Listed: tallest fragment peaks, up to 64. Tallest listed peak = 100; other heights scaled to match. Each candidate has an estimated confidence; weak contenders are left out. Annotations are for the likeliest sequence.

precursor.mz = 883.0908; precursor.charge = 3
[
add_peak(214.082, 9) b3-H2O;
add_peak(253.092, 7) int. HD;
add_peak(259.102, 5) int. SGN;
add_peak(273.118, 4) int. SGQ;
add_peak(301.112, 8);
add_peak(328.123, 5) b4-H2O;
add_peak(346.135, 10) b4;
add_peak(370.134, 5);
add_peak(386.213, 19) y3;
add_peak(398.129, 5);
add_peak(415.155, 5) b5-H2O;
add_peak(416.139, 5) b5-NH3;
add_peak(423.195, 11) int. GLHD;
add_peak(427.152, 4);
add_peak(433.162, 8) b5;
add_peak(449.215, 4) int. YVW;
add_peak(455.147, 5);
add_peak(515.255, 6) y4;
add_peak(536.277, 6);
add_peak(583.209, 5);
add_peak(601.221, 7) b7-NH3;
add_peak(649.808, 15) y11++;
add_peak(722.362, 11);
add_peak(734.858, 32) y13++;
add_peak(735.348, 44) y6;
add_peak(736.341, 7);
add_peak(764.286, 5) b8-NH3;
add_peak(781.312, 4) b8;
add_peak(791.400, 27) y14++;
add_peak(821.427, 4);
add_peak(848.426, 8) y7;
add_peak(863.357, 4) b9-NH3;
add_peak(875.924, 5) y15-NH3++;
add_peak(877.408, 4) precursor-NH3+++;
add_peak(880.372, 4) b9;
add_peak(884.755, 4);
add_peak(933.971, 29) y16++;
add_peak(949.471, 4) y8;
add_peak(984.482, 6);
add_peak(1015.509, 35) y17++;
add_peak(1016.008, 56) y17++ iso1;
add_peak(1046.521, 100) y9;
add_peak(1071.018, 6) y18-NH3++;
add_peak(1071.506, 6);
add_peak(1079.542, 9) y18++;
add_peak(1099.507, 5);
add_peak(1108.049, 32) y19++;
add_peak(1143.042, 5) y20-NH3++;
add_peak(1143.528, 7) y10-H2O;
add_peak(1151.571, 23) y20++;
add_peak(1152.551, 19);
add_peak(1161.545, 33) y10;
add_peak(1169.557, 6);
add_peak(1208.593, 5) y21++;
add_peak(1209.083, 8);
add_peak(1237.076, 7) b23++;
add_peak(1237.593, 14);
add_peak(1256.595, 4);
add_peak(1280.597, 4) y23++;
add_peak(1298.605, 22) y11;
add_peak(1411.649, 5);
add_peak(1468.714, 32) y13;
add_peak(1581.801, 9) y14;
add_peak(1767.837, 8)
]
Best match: SSGNSGQYVWIGLHDPTLGYEPNR
Probability correct: 0.99
Modifications: none; Elemental formula: C117H171N33O38; Monoisotopic mass: 2646.2463 Da; Bonds covered: 19 of 23; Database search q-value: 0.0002; Protein: Regenerating islet-derived protein 3-gamma (Reg3g, O09049); Position in protein: 94-117; Residues the ladder does not order: S2-G3, G12-L13, G19-Y20, P22-N23

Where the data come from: Sample details: strain: C57BL/6J; material: feces; treatment: 20% casein protein diet. The proteins had been digested by trypsin. The fragmentation method was HCD, and the measurements were made on Q Exactive HF.